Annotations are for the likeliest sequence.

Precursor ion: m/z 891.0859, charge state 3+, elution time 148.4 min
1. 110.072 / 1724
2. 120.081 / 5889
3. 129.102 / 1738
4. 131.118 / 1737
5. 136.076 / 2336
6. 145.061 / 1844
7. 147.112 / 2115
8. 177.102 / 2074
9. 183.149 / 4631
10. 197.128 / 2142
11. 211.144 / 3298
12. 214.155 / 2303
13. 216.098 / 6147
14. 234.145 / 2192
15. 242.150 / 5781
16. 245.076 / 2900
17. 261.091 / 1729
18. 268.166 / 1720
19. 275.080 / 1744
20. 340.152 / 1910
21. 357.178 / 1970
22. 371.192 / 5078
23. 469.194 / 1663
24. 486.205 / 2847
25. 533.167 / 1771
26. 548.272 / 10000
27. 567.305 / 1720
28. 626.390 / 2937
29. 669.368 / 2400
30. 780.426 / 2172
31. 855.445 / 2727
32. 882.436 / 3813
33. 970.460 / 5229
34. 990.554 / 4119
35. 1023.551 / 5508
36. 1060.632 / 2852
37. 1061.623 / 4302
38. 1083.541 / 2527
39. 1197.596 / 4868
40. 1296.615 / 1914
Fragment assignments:
immonium H	110.072
immonium F	120.081
y1-H2O	129.102
b2	145.061
y1	147.112
b3	216.098
y2	234.145
y5	567.305
y7	780.426
y9	990.554
Match: SGAMEFSVGGHPDDFFPINVSFVSK
ID confidence: 90%
Cleavages seen: 7 of 24; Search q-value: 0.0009
Likely co-fragmented peptide: QLDEVNLDADFSLFR (2+, m/z 891.44): b2 242.150, b3 357.178, y5 669.368, y8 970.460, y9 1083.541

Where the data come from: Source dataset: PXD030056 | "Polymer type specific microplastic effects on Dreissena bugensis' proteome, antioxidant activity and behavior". The biological material was derived from Dreissena rostriformis bugensis. The sample: material: digestive gland. Digestion of the proteins employed trypsin. For these measurements the instrument was Q Exactive HF-X.